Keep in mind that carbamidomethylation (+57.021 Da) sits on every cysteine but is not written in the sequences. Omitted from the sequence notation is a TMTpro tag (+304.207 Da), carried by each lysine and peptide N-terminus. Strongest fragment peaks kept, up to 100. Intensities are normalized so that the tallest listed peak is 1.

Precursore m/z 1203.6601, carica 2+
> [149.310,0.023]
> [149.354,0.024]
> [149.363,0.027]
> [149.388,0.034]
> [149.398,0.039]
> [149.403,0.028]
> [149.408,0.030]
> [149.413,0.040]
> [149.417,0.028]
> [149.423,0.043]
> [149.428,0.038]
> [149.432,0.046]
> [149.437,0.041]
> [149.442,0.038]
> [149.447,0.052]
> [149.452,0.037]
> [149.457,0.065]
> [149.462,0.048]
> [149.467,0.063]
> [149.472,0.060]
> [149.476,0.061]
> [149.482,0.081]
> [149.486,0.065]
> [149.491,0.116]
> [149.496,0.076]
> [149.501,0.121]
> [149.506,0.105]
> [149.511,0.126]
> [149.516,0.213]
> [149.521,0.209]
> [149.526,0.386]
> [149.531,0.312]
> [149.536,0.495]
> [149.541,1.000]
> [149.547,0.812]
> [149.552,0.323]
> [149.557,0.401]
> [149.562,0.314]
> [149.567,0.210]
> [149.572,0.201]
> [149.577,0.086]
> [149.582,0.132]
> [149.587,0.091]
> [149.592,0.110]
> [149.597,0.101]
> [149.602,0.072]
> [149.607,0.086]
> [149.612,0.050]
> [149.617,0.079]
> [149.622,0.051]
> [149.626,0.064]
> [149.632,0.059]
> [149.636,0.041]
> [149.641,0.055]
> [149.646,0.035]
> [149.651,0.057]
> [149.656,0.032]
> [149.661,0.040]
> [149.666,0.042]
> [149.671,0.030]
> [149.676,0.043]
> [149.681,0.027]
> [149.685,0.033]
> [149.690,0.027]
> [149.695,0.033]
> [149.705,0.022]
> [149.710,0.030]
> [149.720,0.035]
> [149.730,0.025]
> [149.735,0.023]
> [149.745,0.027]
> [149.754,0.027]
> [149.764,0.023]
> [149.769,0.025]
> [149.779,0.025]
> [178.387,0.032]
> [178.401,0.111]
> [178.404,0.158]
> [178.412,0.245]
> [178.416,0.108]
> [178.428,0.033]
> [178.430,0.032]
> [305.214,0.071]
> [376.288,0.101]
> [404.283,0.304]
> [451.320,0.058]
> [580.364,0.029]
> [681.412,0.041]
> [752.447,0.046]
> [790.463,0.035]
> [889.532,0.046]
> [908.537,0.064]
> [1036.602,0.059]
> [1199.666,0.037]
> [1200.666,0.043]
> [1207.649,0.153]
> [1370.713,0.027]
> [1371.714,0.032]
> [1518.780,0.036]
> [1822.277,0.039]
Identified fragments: 404.283 = b1, 1207.649 = y9, 376.288 = a1, 305.214 = tag ion, 908.537 = y6, 1036.602 = b7, 451.320 = y1, 752.447 = y4, 889.532 = b6, 1200.666 = b8 isotope, 681.412 = y3, 1199.666 = b8, 790.463 = b5, 1371.714 = y10 isotope, 580.364 = y2, 1370.713 = y10
Rank 1: VPTSTVFYPSDGVATEK (confidence 90%)
PTMs: only the fixed ones
Elemental formula: C97[13C]14H174N20[15N]4O34
Error: +3.4 ppm
Cleavages seen: 10 of 16
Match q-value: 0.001
Source protein: Transketolase (TKT, P29401)
Protein positions: 440-456
Organism: Homo sapiens
Neutral mass: 2405.306 Da

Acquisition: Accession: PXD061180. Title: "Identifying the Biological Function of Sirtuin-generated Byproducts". The sample was prepared from Homo sapiens. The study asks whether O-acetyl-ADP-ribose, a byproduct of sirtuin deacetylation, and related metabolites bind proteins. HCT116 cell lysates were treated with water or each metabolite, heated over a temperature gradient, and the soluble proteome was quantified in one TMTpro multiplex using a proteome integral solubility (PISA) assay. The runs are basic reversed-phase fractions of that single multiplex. Experimental condition: strain: HCT116; material: cell lysate; extract: soluble fraction after 48-58 °C heat gradient; multiplexed treatments: water control, O-acetyl-ADP-ribose, ADP-ribose, nicotinamide, NAD, AMP (1 mM each). Proteins were digested with trypsin. Fragmentation: HCD; instrument: Orbitrap Fusion Lumos.